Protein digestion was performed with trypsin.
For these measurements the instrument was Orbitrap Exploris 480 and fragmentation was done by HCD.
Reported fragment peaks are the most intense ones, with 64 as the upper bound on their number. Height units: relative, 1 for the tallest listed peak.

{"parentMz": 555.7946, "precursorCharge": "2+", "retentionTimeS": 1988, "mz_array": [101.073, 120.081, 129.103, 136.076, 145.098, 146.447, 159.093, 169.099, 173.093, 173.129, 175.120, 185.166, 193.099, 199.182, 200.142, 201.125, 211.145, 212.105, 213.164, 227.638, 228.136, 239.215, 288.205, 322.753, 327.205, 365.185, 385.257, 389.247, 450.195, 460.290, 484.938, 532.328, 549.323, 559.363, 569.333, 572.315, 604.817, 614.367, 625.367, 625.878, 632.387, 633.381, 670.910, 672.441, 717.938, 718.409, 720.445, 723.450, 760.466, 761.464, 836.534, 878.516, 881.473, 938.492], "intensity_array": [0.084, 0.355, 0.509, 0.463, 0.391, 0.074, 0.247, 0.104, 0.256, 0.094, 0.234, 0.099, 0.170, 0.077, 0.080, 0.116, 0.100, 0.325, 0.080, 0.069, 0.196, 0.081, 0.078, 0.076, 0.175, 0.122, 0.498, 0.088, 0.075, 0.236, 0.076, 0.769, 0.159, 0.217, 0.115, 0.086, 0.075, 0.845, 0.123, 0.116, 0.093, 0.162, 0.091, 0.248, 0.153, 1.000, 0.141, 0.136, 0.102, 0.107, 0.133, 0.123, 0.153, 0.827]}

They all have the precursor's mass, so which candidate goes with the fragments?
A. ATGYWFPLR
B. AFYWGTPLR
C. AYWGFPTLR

ATGYWFPLR (A). How many b and y ions does each candidate match? 8 for A, 3 for B and 4 for C.

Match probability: 99%
Peak annotations: 718.409 -> y5, 938.492 -> y7, 532.328 -> y4, 385.257 -> y3, 136.076 -> immonium Y, 145.098 -> a2, 120.081 -> immonium F, 212.105 -> b3-H2O, 173.093 -> b2, 159.093 -> immonium W, 175.120 -> y1, 881.473 -> y6, 211.145 -> PL internal, 288.205 -> y2